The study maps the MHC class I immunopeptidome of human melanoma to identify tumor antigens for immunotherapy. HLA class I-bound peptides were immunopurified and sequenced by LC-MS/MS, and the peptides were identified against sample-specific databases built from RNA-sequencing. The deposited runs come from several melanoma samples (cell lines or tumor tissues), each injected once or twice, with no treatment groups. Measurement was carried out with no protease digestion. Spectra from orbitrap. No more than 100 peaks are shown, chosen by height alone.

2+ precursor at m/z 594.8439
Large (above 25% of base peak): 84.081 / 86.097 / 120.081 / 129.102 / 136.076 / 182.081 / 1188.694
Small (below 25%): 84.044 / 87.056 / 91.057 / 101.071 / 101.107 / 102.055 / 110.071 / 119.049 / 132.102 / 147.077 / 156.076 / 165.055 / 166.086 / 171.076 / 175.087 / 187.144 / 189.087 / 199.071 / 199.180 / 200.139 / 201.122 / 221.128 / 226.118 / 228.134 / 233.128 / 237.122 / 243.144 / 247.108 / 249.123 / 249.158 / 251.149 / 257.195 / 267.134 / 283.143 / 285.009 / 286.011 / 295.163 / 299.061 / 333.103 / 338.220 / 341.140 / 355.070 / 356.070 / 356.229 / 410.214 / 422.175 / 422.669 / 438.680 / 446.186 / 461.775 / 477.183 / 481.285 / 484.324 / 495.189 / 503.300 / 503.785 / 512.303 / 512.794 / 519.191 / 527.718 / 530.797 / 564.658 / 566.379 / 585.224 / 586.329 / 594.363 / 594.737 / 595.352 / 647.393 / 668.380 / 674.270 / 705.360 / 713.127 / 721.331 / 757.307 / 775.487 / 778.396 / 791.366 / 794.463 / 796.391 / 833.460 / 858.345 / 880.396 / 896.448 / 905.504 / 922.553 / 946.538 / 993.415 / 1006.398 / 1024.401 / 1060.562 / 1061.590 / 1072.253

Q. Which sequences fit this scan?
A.
  KNLKKYFTF - 0.99

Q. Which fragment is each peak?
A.
ion	m/z
imm(K-NH3)	84.081
imm(L/I)	86.097
imm(N)	87.056
a1+	101.107
imm(F)	120.081
imm(Y)	136.076
y1+	166.086
b2-NH3+	226.118
b2+	243.144
y2-H2O+	249.123
y2+	267.134
b3-H2O+	338.220
b3+	356.229
b7++	461.775
b4+	484.324
b8-H2O++	503.300
b8-NH3++	503.785
b8++	512.303
y8++	530.797
prec-NH3++	586.329
y5+	705.360
b6+	775.487
y6+	833.460
b7+	922.553
y7+	946.538